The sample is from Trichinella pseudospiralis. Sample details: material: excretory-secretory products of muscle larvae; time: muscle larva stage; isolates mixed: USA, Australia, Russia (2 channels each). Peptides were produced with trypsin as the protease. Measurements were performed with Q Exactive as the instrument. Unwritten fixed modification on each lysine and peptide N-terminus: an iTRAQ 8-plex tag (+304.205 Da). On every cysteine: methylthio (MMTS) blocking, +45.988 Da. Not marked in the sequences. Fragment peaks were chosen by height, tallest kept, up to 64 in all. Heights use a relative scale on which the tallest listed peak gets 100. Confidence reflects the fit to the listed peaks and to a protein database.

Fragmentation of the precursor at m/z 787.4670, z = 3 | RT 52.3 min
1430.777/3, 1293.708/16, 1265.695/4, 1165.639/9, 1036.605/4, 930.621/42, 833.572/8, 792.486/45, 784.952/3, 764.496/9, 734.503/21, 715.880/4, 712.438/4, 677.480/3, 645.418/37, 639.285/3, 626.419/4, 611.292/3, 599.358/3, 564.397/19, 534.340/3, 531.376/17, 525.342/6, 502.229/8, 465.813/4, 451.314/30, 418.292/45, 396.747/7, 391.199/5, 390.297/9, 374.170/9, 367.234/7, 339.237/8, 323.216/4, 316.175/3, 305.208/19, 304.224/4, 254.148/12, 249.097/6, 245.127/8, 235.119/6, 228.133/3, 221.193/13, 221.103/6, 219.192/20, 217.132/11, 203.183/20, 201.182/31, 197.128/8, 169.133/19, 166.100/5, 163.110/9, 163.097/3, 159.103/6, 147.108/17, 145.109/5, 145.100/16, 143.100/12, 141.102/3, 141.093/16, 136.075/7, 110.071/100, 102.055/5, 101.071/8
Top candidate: ILNFPFEQHPVGILK - high, 99%
Modifications: only the fixed ones
Chemical formula: C99[13C]14H178N26[15N]2O26
Calculated mass: 2359.3877 Da
Error: -3.6 ppm
Intensity explained: 67%
Bonds covered: 13 of 14
Observed mass: 2359.379 Da
Residues whose order the peaks leave open: P5-F6
Peak annotations:
110.071 H immonium
418.292 b1
792.486 b4
930.621 y6
645.418 b3
451.314 y1
734.503 y4
305.208 whole tag
169.133 internal PV-CO
564.397 y2
531.376 b2
1293.708 b8
254.148 internal PVG
217.132 internal FP-CO
374.170 internal PFE
1165.639 b7
764.496 a4
390.297 a1
833.572 y5
502.229 internal PFEQ
245.127 internal FP
197.128 internal PV
101.071 Q immonium
102.055 E immonium
715.880 b9++
465.813 y6++
1036.605 b6
784.952 y11++
639.285 internal PFEQH
228.133 internal LN
677.480 y3
534.340 y7++